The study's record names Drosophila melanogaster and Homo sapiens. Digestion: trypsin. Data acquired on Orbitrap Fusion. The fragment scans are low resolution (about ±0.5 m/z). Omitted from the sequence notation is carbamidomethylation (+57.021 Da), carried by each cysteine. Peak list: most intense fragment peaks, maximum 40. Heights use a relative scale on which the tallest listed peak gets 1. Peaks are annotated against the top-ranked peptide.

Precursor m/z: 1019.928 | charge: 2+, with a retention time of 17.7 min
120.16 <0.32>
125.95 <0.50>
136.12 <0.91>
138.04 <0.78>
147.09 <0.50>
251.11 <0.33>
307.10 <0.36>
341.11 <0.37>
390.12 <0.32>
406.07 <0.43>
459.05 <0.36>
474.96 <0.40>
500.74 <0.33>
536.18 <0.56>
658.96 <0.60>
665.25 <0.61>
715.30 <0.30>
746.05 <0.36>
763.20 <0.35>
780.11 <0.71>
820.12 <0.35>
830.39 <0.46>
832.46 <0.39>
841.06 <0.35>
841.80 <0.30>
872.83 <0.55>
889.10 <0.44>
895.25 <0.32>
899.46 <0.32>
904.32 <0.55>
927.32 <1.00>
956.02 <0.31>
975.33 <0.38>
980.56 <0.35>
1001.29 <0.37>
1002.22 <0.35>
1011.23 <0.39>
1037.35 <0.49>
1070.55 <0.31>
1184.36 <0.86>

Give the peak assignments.
- y1, 147.09
- y2, 307.10
- y4, 536.18
- y5, 665.25
- y6, 780.11
- y7, 927.32
- y10, 1184.36
- b3, 406.07
- p-18^2, 1011.23
- imm F, 120.16

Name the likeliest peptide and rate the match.
* YNQSCTTGTVFDETQCK (0.99)

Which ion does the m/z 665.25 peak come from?
The ion y5 gives the peak at m/z 665.25; it corresponds to the last 5 residues (ETQCK), charge 1+.